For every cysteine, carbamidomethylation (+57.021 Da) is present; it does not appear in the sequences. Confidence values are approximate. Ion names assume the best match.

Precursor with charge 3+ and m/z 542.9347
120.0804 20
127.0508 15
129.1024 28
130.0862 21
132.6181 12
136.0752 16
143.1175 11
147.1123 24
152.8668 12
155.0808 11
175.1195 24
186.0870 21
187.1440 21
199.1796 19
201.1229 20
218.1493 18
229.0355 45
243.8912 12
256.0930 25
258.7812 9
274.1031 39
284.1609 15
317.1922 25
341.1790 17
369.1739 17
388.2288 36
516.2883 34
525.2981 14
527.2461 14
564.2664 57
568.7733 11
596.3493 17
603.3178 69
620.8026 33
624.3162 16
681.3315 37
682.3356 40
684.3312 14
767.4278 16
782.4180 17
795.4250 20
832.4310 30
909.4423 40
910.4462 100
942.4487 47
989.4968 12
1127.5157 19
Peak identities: y1 +K = 147.1123; y2 +A = 218.1493; y5 +HLQ = 596.3493; y7 +AD = 782.4180; y8 +C = 942.4487; y10 +GQ = 1127.5157; y10^2 = 564.2664; y11^2 +I = 620.8026; b3 +GDT = 274.1031; y1-H2O = 129.1024; y1-NH3 = 130.0862; y2-NH3 = 201.1229; y9-NH3^2 = 527.2461; b3-H2O = 256.0930; b4-H2O = 369.1739
Best candidate: GDTLIGQCADHLQAK
Match probability: 99%
Molecular formula: C67H111N21O24S
Error: -0.5 ppm
Cleavages seen: 8 of 14
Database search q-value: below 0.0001
Protein match: Nesprin-1 (SYNE1, Q8NF91)
Location: 3987-4001
Measured neutral mass: 1625.782 Da

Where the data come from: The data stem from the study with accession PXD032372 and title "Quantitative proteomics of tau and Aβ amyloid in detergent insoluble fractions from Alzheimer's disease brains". Material from Homo sapiens was analysed. Sample conditions: material: frontal cortex; clinical group: Alzheimer's disease. Proteolytic enzyme: trypsin. Acquired on Orbitrap Eclipse with HCD.